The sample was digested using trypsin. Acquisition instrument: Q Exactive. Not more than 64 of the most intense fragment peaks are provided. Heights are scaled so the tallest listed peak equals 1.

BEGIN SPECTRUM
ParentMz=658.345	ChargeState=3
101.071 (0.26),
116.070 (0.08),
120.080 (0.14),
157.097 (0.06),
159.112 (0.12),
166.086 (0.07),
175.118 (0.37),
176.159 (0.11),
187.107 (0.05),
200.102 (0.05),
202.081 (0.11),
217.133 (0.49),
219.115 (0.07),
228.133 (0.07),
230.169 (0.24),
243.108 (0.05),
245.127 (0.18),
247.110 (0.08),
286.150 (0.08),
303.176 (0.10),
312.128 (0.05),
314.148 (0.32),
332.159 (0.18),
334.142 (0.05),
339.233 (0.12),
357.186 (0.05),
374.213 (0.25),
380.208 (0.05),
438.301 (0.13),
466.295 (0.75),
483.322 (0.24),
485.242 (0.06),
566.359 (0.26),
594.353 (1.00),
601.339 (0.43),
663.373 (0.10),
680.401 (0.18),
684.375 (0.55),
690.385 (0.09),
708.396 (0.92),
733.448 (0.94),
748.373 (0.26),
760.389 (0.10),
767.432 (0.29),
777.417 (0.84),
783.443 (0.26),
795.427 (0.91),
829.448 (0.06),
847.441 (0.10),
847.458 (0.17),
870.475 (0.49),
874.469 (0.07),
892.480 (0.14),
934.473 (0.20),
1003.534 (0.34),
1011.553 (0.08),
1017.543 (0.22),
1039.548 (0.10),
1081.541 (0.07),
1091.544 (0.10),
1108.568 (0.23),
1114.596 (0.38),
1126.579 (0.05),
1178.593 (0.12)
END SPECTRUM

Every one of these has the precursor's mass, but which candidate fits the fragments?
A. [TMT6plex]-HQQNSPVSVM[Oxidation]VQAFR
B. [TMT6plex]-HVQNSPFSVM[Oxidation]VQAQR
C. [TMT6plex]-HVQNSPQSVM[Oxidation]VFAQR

Select B ([TMT6plex]-HVQNSPFSVM[Oxidation]VQAQR).

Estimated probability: 99%
Peak labels:
- 594.353: b3
- 708.396: b4
- 795.427: b5
- 777.417: b5-H2O
- 466.295: b2
- 684.375: y6-CH4SO
- 870.475: y8-CH4SO
- 217.133: internal PF-CO
- 601.339: y5
- 1114.596: y10-CH4SO
- 175.118: y1
- 314.148: internal SPF-H2O
- 767.432: a5
- 783.443: y7-CH4SO
- 748.373: y6
- 101.071: immonium Q
- 566.359: a3
- 374.213: y3
- 230.169: tag ion
- 1108.568: b8-H2O
- 1017.543: y9-CH4SO
- 934.473: y8
- 332.159: internal SPF
- 245.127: internal PF
- 680.401: a4
- 892.480: b6
- 120.080: immonium F
- 438.301: a2
- 159.112: internal SV-CO
- 339.233: a1
- 1178.593: y10
- 202.081: internal NS
- 303.176: y2
- 847.441: y7
- 1039.548: b7
- 690.385: b4-H2O
- 247.110: internal VM[Oxidation]
- 286.150: y2-NH3
- 1011.553: a7
- 228.133: internal VQ
- 1081.541: y9
- 874.469: b6-H2O
- 219.115: internal VM[Oxidation]-CO
- 485.242: y4-NH3
- 357.186: y3-NH3
- 187.107: internal SV
- 200.102: internal QA
- 334.142: internal SVM[Oxidation]
- 243.108: internal QN
- 1126.579: b8